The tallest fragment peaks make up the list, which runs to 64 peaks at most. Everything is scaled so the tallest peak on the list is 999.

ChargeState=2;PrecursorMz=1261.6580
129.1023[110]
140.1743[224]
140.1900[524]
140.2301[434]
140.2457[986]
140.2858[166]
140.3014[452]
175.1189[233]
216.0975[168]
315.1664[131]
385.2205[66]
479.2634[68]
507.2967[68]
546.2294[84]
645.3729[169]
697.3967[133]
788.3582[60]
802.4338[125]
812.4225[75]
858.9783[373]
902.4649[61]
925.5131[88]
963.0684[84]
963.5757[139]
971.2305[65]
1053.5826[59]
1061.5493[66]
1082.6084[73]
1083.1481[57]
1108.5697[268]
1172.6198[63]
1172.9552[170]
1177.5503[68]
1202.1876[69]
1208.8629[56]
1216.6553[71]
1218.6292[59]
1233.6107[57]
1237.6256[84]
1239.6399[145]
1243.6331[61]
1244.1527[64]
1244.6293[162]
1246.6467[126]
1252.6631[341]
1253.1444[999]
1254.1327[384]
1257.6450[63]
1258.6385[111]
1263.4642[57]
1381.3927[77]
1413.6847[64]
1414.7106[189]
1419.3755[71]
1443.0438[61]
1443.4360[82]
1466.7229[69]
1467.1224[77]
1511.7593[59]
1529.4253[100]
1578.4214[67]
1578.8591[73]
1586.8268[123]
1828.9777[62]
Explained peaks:
- y1, 175.1189
- y10, 1108.5697
- y11, 1237.6256
- y14^2, 802.4338
- y15^2, 858.9783
- b11, 1172.6198
- b13, 1414.7106
- y3-17, 385.2205
- y14-17, 1586.8268
- y16-17, 1828.9777
- b6-18, 546.2294
- b8-18, 788.3582
- prec-18^2, 1252.6631
- prec-17^2, 1253.1444
ID: SYGGQALELPRLEGFSSTNIINR [0.90]
Chemical formula: C110H176N32O36; Monoisotopic mass: 2521.2925 Da; Precursor error: +3.5 ppm; Matched intensity: 31%; Backbone bonds with an ion: 6 of 22; Protein match: Bifunctional protein HldE (hldE, B2UNE1); Organism: Akkermansia muciniphila; Measured neutral mass: 2521.301 Da

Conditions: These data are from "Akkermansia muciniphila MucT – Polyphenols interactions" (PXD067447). The sample derives from Akkermansia muciniphila ATCC BAA-835. Sample conditions: strain: MucT (ATCC BAA-835); material: cells; medium: basal medium; treatment: vehicle control; time: 21 h. Peptides were produced with trypsin as the protease. Precursors were fragmented using HCD; instrument: Orbitrap Exploris 480.